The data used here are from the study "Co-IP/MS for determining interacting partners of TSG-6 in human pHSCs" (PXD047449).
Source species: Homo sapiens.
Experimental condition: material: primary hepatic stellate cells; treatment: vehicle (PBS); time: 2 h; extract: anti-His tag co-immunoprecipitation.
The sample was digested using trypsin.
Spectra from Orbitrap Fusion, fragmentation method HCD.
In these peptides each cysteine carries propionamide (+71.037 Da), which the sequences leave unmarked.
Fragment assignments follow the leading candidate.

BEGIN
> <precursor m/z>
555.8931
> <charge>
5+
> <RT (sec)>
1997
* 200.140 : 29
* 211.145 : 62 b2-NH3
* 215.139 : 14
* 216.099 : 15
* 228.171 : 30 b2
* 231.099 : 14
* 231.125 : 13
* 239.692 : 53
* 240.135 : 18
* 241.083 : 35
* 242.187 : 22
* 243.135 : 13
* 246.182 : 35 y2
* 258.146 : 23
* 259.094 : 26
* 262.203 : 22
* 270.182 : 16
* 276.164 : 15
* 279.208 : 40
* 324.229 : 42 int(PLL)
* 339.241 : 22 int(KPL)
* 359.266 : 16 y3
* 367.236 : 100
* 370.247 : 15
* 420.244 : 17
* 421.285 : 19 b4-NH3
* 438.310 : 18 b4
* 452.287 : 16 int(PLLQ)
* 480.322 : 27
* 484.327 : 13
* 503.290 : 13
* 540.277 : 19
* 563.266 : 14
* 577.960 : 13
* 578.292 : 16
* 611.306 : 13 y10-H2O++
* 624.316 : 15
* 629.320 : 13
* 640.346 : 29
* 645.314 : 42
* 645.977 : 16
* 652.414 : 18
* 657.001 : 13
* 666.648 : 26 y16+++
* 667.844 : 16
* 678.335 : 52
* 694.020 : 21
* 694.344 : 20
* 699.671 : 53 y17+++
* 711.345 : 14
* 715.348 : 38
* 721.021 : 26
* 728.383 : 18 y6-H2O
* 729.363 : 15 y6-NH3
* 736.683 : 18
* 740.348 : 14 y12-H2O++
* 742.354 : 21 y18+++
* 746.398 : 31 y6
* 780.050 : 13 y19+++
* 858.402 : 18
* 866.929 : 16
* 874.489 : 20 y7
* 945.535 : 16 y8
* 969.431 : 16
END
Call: VKPLLQVSRQEEEM(ox)M(ox)AKEEELVK (90%)
Modified residues: oxidation on M14 and oxidation on M15
Formula: C118H203N31O41S2
Theoretical neutral mass: 2774.4194 Da
Mass error: +3.5 ppm
Order not fixed by the main ion series: V1-K2, P3-L4, S8-M15, V22-K23